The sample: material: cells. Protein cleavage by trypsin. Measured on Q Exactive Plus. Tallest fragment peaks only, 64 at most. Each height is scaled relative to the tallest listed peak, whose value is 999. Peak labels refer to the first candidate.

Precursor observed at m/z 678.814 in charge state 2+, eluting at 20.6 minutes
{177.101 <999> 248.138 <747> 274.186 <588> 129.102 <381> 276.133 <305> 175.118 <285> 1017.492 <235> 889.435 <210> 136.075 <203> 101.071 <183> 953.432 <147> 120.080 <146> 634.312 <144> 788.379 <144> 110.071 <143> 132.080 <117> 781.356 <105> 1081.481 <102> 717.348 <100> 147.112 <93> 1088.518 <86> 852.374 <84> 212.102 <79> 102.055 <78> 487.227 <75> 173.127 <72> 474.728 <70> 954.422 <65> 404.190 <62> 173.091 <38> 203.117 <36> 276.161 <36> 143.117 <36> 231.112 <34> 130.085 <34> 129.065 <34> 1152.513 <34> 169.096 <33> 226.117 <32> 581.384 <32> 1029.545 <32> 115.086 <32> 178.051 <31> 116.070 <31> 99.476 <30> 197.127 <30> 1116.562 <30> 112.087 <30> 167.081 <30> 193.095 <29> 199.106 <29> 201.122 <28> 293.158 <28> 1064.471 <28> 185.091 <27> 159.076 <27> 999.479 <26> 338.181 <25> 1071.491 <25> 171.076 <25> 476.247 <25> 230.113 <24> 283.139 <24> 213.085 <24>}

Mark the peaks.
175.118 is y1 +R, 274.186 is y2 +V, 476.247 is y4 +SD, 634.312 is y6 +GT, 781.356 is y7 +M[Oxidation], 852.374 is y8 +A, 953.432 is y9 +T, 1081.481 is y10 +Q, 1152.513 is y11 +A, 276.133 is b2 +[Carbamidomethyl]-FA, 404.190 is b3 +Q, 717.348 is y7-CH4SO, 889.435 is y9-CH4SO, 1017.492 is y10-CH4SO, 1064.471 is y10-NH3, 487.227 is b4-H2O, 177.101 is a1, 248.138 is a2, 159.076 is internal-GT, 173.091 is internal-TA, 212.102 is internal-QT-H2O, 230.113 is internal-QT, 101.071 is immonium Q, 112.087 is immonium R-NH3, 120.080 is immonium F

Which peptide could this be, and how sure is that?
[Carbamidomethyl]-FAQTAM[Oxidation]GTSDVR 85%

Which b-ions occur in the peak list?
b2 and b3.

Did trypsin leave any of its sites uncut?
Missed cleavages: none.